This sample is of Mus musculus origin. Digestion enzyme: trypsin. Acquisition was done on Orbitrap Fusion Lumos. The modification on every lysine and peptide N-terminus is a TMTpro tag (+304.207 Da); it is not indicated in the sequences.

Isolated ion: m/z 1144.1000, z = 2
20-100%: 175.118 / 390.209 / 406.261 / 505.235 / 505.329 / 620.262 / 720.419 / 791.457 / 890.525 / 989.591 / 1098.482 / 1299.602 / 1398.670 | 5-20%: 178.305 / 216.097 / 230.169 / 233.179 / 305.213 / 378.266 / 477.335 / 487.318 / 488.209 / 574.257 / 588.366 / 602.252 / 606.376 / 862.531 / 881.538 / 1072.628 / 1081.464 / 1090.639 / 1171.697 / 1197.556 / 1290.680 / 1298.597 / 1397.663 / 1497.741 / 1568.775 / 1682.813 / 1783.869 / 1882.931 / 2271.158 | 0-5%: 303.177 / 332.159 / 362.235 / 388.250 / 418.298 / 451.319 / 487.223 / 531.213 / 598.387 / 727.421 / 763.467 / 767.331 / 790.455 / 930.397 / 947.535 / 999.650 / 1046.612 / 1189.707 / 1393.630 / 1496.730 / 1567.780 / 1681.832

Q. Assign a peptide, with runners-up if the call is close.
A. TVTNAVVTVPAYFN(deam)DSQR (almost certain, 99%)

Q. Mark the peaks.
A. 505.235 is y4, 390.209 is y3, 791.457 is b5, 1098.482 is y9, 406.261 is b1, 890.525 is b6, 620.262 is y5, 505.329 is b2, 720.419 is b4, 175.118 is y1, 989.591 is b7, 1090.639 is b8, 1171.697 is b9-H2O, 606.376 is b3, 1072.628 is b8-H2O, 305.213 is cleaved tag, 1397.663 is y12, 1298.597 is y11, 488.209 is y4-NH3, 1081.464 is y9-NH3, 378.266 is a1, 602.252 is y5-H2O, 487.318 is b2-H2O, 1197.556 is y10, 862.531 is a6, 588.366 is b3-H2O, 216.097 is int. TN, 477.335 is a2, 332.159 is int. PAY, 1189.707 is b9, 767.331 is y6, 930.397 is y7, 303.177 is y2, 1496.730 is y13, 1567.780 is y14, 487.223 is y4-H2O

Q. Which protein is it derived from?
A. Heat shock cognate 71 kDa protein (Hspa8, P63017), residues 138 to 155.